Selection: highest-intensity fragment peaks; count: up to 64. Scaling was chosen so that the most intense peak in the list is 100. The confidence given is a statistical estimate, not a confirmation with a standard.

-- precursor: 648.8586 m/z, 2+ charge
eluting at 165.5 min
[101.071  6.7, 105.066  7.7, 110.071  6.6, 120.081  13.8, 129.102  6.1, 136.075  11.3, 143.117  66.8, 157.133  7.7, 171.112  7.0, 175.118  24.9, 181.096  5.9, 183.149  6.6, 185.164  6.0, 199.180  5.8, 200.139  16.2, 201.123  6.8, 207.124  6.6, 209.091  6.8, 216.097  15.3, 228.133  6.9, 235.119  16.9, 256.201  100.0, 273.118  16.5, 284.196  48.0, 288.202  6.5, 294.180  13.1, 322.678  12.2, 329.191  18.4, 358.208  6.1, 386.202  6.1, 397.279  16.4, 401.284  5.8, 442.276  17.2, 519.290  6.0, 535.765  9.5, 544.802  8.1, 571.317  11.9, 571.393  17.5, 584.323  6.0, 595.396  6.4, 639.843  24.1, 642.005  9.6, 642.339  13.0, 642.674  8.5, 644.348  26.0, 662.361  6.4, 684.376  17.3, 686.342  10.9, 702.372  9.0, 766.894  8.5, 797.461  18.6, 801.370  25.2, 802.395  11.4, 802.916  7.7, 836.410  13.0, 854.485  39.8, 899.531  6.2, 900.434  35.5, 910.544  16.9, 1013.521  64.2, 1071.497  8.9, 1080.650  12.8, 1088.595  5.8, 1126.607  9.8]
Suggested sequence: (+57.02)-LLLVDDEPGLR
Estimated confidence: moderate
Also possible: none
Fragment matches: a1 at 143.117, b1 at 171.112, y1 at 175.118, a2 at 256.201, b2 at 284.196, y2 at 288.202, b3 at 397.279, y4 at 442.276, y5 at 571.317, y6 at 686.342, y7 at 801.370, y8 at 900.434, y9 at 1013.521, y10 at 1126.607

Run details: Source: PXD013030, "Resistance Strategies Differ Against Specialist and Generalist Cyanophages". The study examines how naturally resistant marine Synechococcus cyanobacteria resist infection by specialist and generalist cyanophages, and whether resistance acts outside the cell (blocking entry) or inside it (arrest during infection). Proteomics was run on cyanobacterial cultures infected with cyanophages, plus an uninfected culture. Sample details: organism: Synechococcus; treatment: cyanophage infection. Proteins were digested with trypsin. Precursors were fragmented using HCD; instrument: Q Exactive.